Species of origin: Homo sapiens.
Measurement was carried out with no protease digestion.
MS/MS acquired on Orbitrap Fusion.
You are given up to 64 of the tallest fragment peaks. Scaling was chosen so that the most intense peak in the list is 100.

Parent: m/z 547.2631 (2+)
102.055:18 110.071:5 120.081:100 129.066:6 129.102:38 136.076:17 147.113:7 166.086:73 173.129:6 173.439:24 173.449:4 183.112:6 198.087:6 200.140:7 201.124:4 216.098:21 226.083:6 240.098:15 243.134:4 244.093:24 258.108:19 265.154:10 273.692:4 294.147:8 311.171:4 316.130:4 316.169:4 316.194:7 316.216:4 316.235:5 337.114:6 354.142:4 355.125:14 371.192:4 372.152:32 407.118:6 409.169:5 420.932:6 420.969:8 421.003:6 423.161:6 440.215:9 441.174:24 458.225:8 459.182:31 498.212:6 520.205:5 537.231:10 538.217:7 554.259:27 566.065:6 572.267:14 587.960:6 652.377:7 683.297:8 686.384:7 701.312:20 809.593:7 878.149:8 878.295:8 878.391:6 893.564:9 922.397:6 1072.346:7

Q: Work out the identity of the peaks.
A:
  166.086 y1
  265.154 y2
  244.093 b2
  372.152 b3
  459.182 b4
  572.267 b5
  701.312 b6
  226.083 b2-H2O
  354.142 b3-H2O
  355.125 b3-NH3
  441.174 b4-H2O
  554.259 b5-H2O
  683.297 b6-H2O
  216.098 a2
  173.129 int. SL-CO
  183.112 int. SL-H2O
  201.124 int. SL
  240.098 int. EQ-H2O
  243.134 int. LE
  258.108 int. EQ
  371.192 int. LEQ
  458.225 int. EQSL
  102.055 immonium E
  120.081 immonium F

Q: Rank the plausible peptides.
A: NEQSLEQVF, 99%

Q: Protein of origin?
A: Cold-inducible RNA-binding protein (CIRBP, Q14011), residues 18 to 26.

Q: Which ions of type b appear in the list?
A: b2, b3, b4, b5 and b6.

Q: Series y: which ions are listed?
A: y1 and y2.

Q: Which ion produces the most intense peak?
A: The peak at m/z 120.081 is immonium F: the immonium ion of phenylalanine.